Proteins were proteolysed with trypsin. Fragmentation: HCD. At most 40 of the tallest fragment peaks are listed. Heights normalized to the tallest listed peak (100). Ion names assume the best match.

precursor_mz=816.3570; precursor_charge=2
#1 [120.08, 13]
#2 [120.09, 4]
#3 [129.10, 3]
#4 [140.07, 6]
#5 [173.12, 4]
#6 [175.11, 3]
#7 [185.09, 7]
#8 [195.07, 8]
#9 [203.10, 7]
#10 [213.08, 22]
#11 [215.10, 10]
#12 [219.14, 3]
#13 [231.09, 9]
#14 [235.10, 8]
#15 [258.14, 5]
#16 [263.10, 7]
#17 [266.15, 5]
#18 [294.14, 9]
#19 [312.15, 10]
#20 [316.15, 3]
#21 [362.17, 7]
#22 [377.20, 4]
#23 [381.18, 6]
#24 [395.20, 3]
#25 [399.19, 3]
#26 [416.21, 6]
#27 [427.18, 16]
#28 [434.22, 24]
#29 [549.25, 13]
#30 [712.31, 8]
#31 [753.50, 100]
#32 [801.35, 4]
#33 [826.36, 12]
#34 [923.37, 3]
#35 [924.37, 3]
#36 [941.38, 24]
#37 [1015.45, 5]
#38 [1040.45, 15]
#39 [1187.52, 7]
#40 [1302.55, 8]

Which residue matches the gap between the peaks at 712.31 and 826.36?
It works out to 114.05, which fits asparagine (N) (residue mass 114.04).

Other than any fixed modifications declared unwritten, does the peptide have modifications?
No.

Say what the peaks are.
* 377.20 = y3 +TEK
* 434.22 = y4 +G
* 549.25 = y5 +D
* 712.31 = y6 +Y
* 826.36 = y7 +N
* 941.38 = y8 +D
* 1040.45 = y9 +V
* 1187.52 = y10 +F
* 1302.55 = y11 +D
* 416.21 = y4-18
* 923.37 = y8-18
* 312.15 = b3-18
* 427.18 = b4-18
* 316.15 = int(TVD)
* 362.17 = int(VDF)
* 924.37 = y8-18 isotope

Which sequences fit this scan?
1) ETVDFVDNYDGTEK (99%)

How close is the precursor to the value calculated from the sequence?
The theoretical m/z is 816.3572, which gives an error of -0.3 ppm.